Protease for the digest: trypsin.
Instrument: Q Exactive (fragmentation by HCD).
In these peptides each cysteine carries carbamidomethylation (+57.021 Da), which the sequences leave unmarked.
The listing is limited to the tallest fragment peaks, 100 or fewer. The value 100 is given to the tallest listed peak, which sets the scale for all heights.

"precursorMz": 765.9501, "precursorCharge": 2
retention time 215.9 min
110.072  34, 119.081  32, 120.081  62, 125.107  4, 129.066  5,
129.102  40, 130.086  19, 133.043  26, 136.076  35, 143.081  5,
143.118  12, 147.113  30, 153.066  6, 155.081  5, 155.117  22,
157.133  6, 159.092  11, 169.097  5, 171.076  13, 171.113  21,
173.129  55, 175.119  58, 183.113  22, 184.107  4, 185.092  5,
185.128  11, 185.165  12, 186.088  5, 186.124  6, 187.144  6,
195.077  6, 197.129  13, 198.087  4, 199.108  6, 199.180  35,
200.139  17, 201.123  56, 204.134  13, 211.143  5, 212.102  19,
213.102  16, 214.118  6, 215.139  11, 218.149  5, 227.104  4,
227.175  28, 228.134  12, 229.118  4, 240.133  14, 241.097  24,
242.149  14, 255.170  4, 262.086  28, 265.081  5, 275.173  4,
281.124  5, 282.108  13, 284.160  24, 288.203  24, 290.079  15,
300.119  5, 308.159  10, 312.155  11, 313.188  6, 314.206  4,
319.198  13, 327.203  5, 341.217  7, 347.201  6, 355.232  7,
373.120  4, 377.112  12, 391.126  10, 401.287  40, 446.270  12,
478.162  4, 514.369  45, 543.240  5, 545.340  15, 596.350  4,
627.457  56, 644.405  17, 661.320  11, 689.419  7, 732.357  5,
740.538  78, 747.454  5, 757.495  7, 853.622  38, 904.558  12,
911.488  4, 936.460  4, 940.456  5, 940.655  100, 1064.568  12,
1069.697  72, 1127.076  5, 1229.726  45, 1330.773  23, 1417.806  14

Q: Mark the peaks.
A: {"133.043": "imm C(cam)", "173.129": "a_2+", "175.119": "y_1+", "183.113": "b_2-H2O+", "199.180": "int(LL-CO)", "201.123": "b_2+", "227.175": "int(LL)", "262.086": "int(TC)", "284.160": "b_3-H2O+", "288.203": "y_2+", "290.079": "int(CE)", "314.206": "int(SLL)", "373.120": "int(TCE-H2O)", "377.112": "int(CES)", "391.126": "int(TCE)", "401.287": "y_3+", "478.162": "int(STCE)", "514.369": "y_4+", "627.457": "y_5+", "740.538": "y_6+", "853.622": "y_7+", "940.655": "y_8+", "1069.697": "y_9+", "1229.726": "y_10+", "1330.773": "y_11+", "1417.806": "y_12+"}

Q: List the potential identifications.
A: LSTCESLLLLLLR
Confidence: almost certain

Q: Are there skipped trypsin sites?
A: There are none.

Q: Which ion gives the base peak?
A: The ion y_8+ gives the peak at m/z 940.655; it corresponds to the last 8 residues (SLLLLLLR), charge 1+.